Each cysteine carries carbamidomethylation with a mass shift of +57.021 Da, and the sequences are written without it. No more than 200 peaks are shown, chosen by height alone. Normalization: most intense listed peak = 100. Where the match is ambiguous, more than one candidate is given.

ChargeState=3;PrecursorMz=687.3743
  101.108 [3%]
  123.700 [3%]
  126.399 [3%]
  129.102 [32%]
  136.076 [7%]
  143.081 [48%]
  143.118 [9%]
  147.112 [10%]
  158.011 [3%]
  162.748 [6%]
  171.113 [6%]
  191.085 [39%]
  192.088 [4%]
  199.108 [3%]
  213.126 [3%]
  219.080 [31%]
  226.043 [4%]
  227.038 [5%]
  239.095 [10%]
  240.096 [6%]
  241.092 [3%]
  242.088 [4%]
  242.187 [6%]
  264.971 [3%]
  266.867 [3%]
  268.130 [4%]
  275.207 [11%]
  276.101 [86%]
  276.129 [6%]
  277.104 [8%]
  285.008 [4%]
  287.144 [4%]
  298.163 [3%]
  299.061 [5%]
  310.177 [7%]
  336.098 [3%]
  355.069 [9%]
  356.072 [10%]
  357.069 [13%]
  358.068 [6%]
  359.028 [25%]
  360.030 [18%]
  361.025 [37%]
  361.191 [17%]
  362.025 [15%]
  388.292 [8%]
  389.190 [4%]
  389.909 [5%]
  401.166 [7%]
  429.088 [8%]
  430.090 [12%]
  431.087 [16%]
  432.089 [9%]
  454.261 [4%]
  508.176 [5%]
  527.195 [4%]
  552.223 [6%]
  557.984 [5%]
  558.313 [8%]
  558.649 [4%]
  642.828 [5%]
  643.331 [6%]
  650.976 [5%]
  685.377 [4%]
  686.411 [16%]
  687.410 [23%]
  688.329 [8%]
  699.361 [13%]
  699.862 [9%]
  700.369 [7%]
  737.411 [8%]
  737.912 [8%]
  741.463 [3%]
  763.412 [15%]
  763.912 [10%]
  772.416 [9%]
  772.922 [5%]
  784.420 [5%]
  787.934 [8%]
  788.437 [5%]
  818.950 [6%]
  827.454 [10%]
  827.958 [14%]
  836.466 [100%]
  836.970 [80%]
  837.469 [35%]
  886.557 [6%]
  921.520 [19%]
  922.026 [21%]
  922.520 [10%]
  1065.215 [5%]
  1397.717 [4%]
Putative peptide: SMGLPTSDEQKKQEILKK (prob. 99%)
Molecular formula: C88H154N24O30S; Cleavages seen: 8 of 17; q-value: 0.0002; Protein match: Nuclear migration protein nudC (NUDC, Q9Y266); Protein positions: 298-315; Taxon: Homo sapiens; Measured neutral mass: 2059.101 Da; Order not fixed by the main ion series: S1-M2, S7-I15
Labelled peaks: {"836.466": "y14 2+", "276.101": "b3", "836.970": "y14 2+ isotope", "191.085": "a2", "837.469": "y14 2+ 2nd isotope", "129.102": "y1-H2O", "219.080": "b2", "922.026": "y16 2+ isotope", "921.520": "y16 2+", "361.191": "a4", "827.958": "y14-NH3 2+", "275.207": "y2", "922.520": "y16 2+ 2nd isotope", "147.112": "y1", "827.454": "y14-H2O 2+", "143.118": "int(GL-CO)", "737.912": "y12 2+ isotope", "737.411": "y12 2+", "277.104": "b3 isotope", "787.934": "y13 2+", "388.292": "y3", "401.166": "int(PTSD)", "242.187": "int(LK)", "171.113": "int(GL)", "788.437": "y13 2+ isotope", "389.190": "b4", "192.088": "a2 isotope", "685.377": "y11-NH3 2+", "199.108": "int(PT)", "101.108": "imm K"}

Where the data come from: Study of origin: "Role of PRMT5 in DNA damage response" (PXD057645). The sample analysed here came from Homo sapiens. The peptides come from proteins digested with trypsin. Acquisition: HCD on Orbitrap Exploris 240.